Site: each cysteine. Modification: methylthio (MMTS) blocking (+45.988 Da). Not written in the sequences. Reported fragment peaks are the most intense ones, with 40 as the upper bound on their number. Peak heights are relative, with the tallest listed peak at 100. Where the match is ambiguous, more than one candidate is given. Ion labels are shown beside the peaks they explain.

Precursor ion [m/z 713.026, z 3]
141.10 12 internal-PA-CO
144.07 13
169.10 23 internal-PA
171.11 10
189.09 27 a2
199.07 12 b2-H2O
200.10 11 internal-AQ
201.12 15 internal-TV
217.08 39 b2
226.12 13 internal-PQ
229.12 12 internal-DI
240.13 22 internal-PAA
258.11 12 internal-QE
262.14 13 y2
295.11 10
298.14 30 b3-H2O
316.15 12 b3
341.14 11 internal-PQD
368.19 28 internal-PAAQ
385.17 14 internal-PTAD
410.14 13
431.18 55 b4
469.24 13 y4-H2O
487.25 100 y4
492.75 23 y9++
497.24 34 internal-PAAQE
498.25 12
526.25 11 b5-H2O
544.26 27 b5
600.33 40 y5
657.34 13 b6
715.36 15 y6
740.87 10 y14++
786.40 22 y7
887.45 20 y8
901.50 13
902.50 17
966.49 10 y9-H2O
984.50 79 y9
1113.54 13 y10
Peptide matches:
1. DTVDIIPAAQEPTADLPQDK, probability 50%
2. DTVDILPAAQEPTADLPQDK, probability 50%
Mass alone cannot separate the I and L versions.
Observed mass: 2136.056 Da

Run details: Material from Marchantia polymorpha was analysed. Digested with trypsin. The instrument in this experiment was Orbitrap Exploris 480; ions were fragmented by HCD.